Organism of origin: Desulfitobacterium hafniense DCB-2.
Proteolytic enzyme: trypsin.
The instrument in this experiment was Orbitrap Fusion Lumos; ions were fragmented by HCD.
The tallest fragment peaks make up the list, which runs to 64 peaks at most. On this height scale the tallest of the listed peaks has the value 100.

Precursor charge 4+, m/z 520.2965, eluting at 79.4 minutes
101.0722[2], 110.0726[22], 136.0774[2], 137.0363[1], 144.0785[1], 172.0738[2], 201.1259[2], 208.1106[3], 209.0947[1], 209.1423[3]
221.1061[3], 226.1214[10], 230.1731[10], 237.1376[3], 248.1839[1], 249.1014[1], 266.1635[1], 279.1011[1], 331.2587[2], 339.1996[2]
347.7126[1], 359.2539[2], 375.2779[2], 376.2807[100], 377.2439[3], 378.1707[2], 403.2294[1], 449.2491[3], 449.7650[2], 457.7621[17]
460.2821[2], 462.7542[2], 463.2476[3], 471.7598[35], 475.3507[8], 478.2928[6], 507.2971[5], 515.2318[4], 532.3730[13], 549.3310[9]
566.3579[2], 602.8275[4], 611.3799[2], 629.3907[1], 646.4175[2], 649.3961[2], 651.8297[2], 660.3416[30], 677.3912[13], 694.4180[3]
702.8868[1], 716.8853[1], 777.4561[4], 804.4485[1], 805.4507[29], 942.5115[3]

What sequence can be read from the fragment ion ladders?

The precursor at m/z 520.2965, charge 4+, has a neutral mass of 2077.157 Da.

With water plus a proton (19.018) as the starting point, the y ladder from the C-terminus reads:
y1 376.2807: +357.2629 = K(+229.16)
y2 475.3507: +99.0700 = V
y3 532.3730: +57.0223 = G
y4 646.4175: +114.0445 = N
From the last y ion to the whole peptide (MH+): 1431.75 = residues left unassigned

b series, N-terminal end first, starting from the mass of a proton (1.007):
b1 377.2439: +376.2366 = F with the terminal +229.16
b2 478.2928: +101.0489 = T
b3 549.3310: +71.0382 = A
b4 677.3912: +128.0602 = Q
b5 805.4507: +128.0595 = Q
b6 942.5115: +137.0608 = H

From b 942.5115, y 646.4175 and the neutral mass: 490.24 = residues left unassigned

Result: (tmt)-FTAQQH(490.24 Da)NGVK(tmt), incomplete where a mass is shown.

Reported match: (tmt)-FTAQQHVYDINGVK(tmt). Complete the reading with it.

490.24 Da is VYDI, whose residues add up to 490.243.
Calculated mass 2077.136 Da; observed 2077.157 Da.

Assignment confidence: 99%
Interpreted peaks: 101.0722 immonium Q, 110.0726 immonium H, 136.0774 immonium Y, 144.0785 int(NG-CO), 172.0738 int(NG), 209.1423 int(HV-CO), 230.1731 intact tag, 237.1376 int(HV), 279.1011 int(YD), 359.2539 y(1)-NH3, 376.2807 y(1), 377.2439 b(1), 378.1707 int(VYD), 460.2821 b(2)-H2O, 462.7542 b(6)-H2O(2+), 463.2476 b(6)-NH3(2+), 471.7598 b(6)(2+), 475.3507 y(2), 478.2928 b(2), 515.2318 int(HVYD), 532.3730 y(3), 549.3310 b(3), 602.8275 b(8)(2+), 629.3907 y(4)-NH3, 646.4175 y(4), 649.3961 a(4), 651.8297 b(9)-NH3(2+), 660.3416 b(9)(2+), 677.3912 b(4), 716.8853 b(10)(2+), 777.4561 a(5), 805.4507 b(5), 942.5115 b(6)